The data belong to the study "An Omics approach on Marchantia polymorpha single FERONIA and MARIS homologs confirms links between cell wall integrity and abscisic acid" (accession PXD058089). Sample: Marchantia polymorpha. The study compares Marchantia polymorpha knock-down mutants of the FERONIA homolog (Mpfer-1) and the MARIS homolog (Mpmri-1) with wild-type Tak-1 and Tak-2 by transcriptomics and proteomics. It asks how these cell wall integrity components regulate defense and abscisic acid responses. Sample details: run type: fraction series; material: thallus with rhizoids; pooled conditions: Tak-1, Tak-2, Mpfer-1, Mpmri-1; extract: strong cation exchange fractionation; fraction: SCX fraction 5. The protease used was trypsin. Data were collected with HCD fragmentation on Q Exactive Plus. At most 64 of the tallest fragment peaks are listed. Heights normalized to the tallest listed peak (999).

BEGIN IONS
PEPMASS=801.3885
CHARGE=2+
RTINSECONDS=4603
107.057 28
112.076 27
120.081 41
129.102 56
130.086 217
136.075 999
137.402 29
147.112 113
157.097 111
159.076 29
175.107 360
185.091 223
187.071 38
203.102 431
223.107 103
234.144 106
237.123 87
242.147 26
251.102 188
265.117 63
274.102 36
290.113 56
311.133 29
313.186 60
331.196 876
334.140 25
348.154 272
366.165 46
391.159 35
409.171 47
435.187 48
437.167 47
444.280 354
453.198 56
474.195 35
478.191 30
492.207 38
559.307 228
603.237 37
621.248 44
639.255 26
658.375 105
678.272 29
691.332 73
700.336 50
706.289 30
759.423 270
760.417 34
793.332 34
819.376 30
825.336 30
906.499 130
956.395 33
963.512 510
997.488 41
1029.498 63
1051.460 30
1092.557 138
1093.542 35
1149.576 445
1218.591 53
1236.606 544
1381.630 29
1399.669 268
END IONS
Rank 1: TTYSGEGFTVDLPSK - 0.99
Mods: none | Precursor error: +0.2 ppm | Intensity explained: 91% | Bonds covered: 13 of 14 | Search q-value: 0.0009 | Order not fixed by the main ion series: none
Assigned peaks: 120.081 imm F | 129.102 y1-H2O | 130.086 y1-NH3 | 136.075 imm Y | 147.112 y1 | 159.076 int(GE-CO) | 175.107 a2 | 185.091 b2-H2O | 187.071 int(GE) | 203.102 b2 | 223.107 int(YS-CO) | 234.144 y2 | 237.123 int(TY-CO) | 251.102 int(YS) | 265.117 int(TY) | 274.102 int(SGE) | 313.186 y3-H2O | 331.196 y3 | 334.140 int(EGF) | 348.154 b3-H2O | 366.165 b3 | 391.159 int(GEGF) | 409.171 int(TYSG) | 435.187 b4-H2O | 437.167 int(YSGE) | 444.280 y4 | 453.198 b4 | 492.207 b5-H2O | 559.307 y5 | 621.248 b6-H2O | 639.255 b6 | 658.375 y6 | 678.272 b7-H2O | 691.332 y13-H2O^2 | 700.336 y13^2 | 759.423 y7 | 825.336 b8-H2O | 906.499 y8 | 963.512 y9 | 1092.557 y10 | 1149.576 y11 | 1218.591 y12-H2O | 1236.606 y12 | 1399.669 y13